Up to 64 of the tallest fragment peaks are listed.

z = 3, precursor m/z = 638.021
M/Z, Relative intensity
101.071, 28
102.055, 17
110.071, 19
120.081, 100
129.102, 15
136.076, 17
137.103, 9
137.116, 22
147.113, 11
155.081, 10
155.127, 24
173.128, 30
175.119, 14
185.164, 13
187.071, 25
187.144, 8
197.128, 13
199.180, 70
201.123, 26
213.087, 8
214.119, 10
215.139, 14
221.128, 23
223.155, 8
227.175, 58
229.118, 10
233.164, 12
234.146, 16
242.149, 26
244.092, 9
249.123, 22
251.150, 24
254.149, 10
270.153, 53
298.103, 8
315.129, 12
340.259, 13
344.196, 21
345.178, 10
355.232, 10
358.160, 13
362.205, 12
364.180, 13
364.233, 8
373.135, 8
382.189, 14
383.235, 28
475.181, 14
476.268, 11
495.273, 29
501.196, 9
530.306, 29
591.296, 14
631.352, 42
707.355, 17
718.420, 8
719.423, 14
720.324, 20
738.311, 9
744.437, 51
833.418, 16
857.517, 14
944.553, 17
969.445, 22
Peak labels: 120.081 = immonium F, 199.180 = a(2), 227.175 = b(2), 270.153 = y(2), 744.437 = y(6), 631.352 = y(5), 530.306 = y(4), 383.235 = y(3), 101.071 = immonium Q, 155.127 = y(1), 137.116 = y(1)-H2O, 344.196 = internal-LTF-H2O, 102.055 = immonium E, 944.553 = y(8), 857.517 = y(7), 340.259 = b(3), 362.205 = internal-LTF, 315.129 = internal-QGE, 355.232 = internal-LLQ, 373.135 = internal-GEAD
Proposed peptides:
1. LLLQGEADQSLLTFIDK[Label:13C(6)15N(2)] (very strong)
Chemical formula: C80[13C]6H142N18[15N]2O28
Theoretical neutral mass: 1911.0444 Da
Bonds covered: 10 of 16
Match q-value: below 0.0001
Source protein: DNA-dependent protein kinase catalytic subunit (PRKDC, P78527)
Location: 3051-3067
Protein's organism: Homo sapiens
Order not fixed by the main ion series: Q4-Q9

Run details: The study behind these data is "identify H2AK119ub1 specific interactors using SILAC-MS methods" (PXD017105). Biological source: Homo sapiens. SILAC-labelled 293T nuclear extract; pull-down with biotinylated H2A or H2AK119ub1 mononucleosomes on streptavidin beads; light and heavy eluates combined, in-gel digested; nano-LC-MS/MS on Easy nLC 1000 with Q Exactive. Peptides were produced with trypsin as the protease. Instrument = Q Exactive; fragmentation = HCD.